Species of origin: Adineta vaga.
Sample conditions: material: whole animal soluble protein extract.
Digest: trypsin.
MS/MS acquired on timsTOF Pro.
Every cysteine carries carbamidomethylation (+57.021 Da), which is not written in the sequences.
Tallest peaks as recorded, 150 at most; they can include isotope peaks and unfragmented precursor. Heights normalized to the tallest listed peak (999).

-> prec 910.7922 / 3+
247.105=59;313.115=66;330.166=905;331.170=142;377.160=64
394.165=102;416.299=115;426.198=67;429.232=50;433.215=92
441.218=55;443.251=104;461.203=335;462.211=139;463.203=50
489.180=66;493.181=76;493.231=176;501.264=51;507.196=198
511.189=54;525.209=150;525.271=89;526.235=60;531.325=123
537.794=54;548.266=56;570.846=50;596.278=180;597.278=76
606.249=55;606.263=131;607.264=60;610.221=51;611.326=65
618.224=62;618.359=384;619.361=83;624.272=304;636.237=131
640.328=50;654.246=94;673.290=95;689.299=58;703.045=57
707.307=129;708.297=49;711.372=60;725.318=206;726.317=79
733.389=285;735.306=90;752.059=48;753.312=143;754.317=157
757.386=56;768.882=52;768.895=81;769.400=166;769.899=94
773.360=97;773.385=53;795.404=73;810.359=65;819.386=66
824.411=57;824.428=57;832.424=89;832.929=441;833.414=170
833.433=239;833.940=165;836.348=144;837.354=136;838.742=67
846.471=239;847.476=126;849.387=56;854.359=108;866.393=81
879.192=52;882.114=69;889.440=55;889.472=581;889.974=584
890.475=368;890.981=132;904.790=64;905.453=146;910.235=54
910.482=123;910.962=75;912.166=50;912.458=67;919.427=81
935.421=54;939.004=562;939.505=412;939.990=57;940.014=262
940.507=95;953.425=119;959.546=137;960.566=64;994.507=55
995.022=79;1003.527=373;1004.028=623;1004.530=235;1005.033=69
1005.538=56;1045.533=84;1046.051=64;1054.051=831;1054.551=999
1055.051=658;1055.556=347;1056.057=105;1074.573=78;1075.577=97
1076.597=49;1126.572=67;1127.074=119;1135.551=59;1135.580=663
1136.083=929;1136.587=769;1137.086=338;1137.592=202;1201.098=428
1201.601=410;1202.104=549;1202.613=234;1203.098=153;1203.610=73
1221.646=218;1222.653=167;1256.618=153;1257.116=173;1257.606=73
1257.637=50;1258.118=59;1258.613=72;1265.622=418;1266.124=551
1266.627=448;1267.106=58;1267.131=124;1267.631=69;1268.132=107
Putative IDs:
#1 SIEMYTEVIQDSIFDLLDSDKLR 99%
Molecular formula: C120H192N28O42S; Share of listed intensity explained: 77%; Cleavages seen: 17 of 22; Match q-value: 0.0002; Specificity: one end was not made by the enzyme
Peak assignments: 416.299 [y3] | 531.325 [y4] | 618.359 [y5] | 733.389 [y6] | 846.471 [y7] | 959.546 [y8] | 1074.573 [y9] | 537.794 [y9^2] | 1221.646 [y10] | 611.326 [y10^2] | 768.895 [y13^2] | 832.929 [y14^2] | 889.472 [y15^2] | 939.004 [y16^2] | 1003.527 [y17^2] | 1054.051 [y18^2] | 1135.580 [y19^2] | 1201.098 [y20^2] | 1265.622 [y21^2] | 330.166 [b3] | 461.203 [b4] | 624.272 [b5] | 725.318 [b6] | 854.359 [b7] | 953.425 [b8] | 824.411 [y14-NH3^2] | 994.507 [y17-H2O^2] | 995.022 [y17-NH3^2] | 1045.533 [y18-NH3^2] | 1126.572 [y19-H2O^2] | 1127.074 [y19-NH3^2] | 1256.618 [y21-H2O^2] | 606.263 [b5-H2O] | 707.307 [b6-H2O] | 836.348 [b7-H2O] | 935.421 [b8-H2O] | 433.215 [a4] | 596.278 [a5] | 904.790 [precursor-H2O^3] | 429.232 [int(LLDS)] | 443.251 [int(TEVI)] | 493.231 [int(YTEV)] | 331.170 [b3 M+1] | 462.211 [b4 M+1] | 597.278 [a5 M+1] | 607.264 [b5-H2O M+1] | 619.361 [y5 M+1] | 726.317 [b6 M+1] | 833.433 [y14^2 M+1] | 833.940 [y14^2 M+2] | 837.354 [b7-H2O M+1] | 847.476 [y7 M+1] | 889.974 [y15^2 M+1] | 890.475 [y15^2 M+2] | 890.981 [y15^2 M+3] | 939.505 [y16^2 M+1] | 940.014 [y16^2 M+2] | 1004.028 [y17^2 M+1] | 1004.530 [y17^2 M+2] | 1005.033 [y17^2 M+3] | 1054.551 [y18^2 M+1] | 1055.051 [y18^2 M+2] | 1055.556 [y18^2 M+3] | 1075.577 [y9 M+1] | 1136.083 [y19^2 M+1] | 1136.587 [y19^2 M+2] | 1137.086 [y19^2 M+3] | 1201.601 [y20^2 M+1] | 1202.104 [y20^2 M+2] | 1202.613 [y20^2 M+3] | 1222.653 [y10 M+1] | 1257.116 [y21-H2O^2 M+1] | 1266.124 [y21^2 M+1] | 1266.627 [y21^2 M+2] | 1267.131 [y21^2 M+3]